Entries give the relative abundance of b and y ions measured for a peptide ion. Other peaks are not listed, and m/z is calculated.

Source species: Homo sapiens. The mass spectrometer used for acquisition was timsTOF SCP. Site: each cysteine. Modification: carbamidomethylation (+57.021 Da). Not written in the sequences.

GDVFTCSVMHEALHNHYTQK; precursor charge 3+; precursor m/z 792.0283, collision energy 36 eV
• 272.124: 743 [b3]
• 275.171: 495 [y2]
• 376.219: 1000 [y3]
• 419.193: 581 [b4]
• 464.225: 905 [y7++]
• 520.240: 914 [b5]
• 539.282: 371 [y4]
• 556.286: 914 [y9++]
• 567.739: 600 [b10++]
• 620.807: 781 [y10++]
• 667.779: 505 [b12++]
• 676.341: 781 [y5]
• 689.337: 714 [y11++]
• 724.321: 762 [b13++]
• 790.384: 495 [y6]
• 792.850: 581 [b14++]
• 804.391: 647 [y13++]
• 847.907: 705 [y14++]
• 918.401: 543 [b16++]
• 927.443: 400 [y7]
• 927.922: 667 [y15++]
• 978.446: 200 [y16++]
• 1050.457: 495 [b18++]
• 1051.980: 314 [y17++]
• 1111.564: 86 [y9]

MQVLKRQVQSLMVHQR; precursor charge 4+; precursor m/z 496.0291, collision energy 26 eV
• 220.622: 722 [y3++]
• 260.106: 595 [b2]
• 270.156: 544 [y4++]
• 303.178: 506 [y2]
• 359.175: 583 [b3]
• 378.731: 57 [b6++]
• 435.734: 399 [y7++]
• 440.236: 570 [y3]
• 472.259: 329 [b4]
• 539.305: 893 [y4]
• 599.840: 253 [b10++]
• 656.382: 335 [b11++]
• 670.345: 1000 [y5]
• 691.378: 418 [y11++]
• 721.902: 424 [b12++]
• 755.425: 728 [y12++]
• 783.429: 519 [y6]
• 811.967: 399 [y13++]
• 870.461: 57 [y7]
• 998.520: 279 [y8]

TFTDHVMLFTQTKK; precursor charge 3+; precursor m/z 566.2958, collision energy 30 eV
• 275.208: 380 [y2]
• 376.255: 391 [y3]
• 376.719: 663 [y6++]
• 602.257: 239 [b5]
• 605.362: 630 [y5]
• 616.845: 1000 [y10++]
• 674.358: 772 [y11++]
• 701.325: 207 [b6]
• 724.882: 543 [y12++]
• 752.430: 761 [y6]
• 798.416: 543 [y13++]
• 945.450: 109 [b8]

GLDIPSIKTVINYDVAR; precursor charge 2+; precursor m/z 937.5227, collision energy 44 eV
• 246.156: 742 [y2]
• 286.140: 919 [b3]
• 399.224: 855 [b4]
• 460.251: 629 [y4]
• 583.309: 968 [b6]
• 623.315: 1000 [y5]
• 696.393: 161 [b7]
• 737.358: 952 [y6]
• 850.442: 758 [y7]
• 1050.558: 581 [y9]

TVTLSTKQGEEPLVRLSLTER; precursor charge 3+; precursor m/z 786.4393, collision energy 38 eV
• 302.171: 1000 [b3]
• 303.166: 470 [y5++]
• 415.255: 205 [b4]
• 502.287: 427 [b5]
• 518.293: 325 [y4]
• 592.362: 573 [y10++]
• 603.335: 496 [b6]
• 605.325: 282 [y5]
• 656.883: 539 [y11++]
• 718.409: 470 [y6]
• 721.404: 479 [y12++]
• 731.430: 444 [b7]
• 749.915: 530 [y13++]
• 813.944: 675 [y14++]
• 859.488: 444 [b8]
• 877.992: 367 [y15++]
• 928.515: 539 [y16++]
• 972.031: 436 [y17++]
• 1028.573: 444 [y18++]
• 1079.097: 393 [y19++]

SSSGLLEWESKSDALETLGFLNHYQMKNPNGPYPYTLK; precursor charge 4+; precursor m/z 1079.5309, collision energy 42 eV
• 319.125: 481 [b4]
• 361.245: 202 [y3]
• 432.209: 914 [b5]
• 545.293: 500 [b6]
• 575.301: 836 [y10++]
• 621.361: 394 [y5]
• 632.322: 625 [y11++]
• 674.336: 471 [b7]
• 703.825: 452 [b13++]
• 739.344: 836 [b14++]
• 795.886: 269 [b15++]
• 860.407: 539 [b16++]
• 860.415: 183 [b8]
• 881.477: 106 [y7]
• 910.931: 1000 [b17++]
• 989.457: 461 [b9]
• 1052.541: 375 [y9]
• 1149.594: 452 [y10]
• 1191.589: 231 [y20++]

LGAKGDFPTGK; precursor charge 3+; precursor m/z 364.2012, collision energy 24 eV
• 204.134: 707 [y2]
• 305.182: 565 [y3]
• 402.235: 793 [y4]
• 460.745: 717 [y9++]
• 542.293: 609 [b6]
• 549.303: 1000 [y5]
• 721.352: 402 [y7]

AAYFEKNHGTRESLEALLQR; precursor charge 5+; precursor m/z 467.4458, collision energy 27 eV
• 303.178: 276 [y2]
• 306.145: 230 [b3]
• 416.262: 1000 [y3]
• 453.213: 189 [b4]
• 529.346: 296 [y4]
• 600.383: 198 [y5]
• 638.315: 185 [b11++]
• 710.351: 230 [b6]
• 729.425: 152 [y6]
• 746.352: 329 [b13++]
• 812.432: 366 [y14++]
• 824.394: 222 [b7]
• 867.416: 202 [b15++]
• 929.541: 45 [y8]
• 961.453: 148 [b8]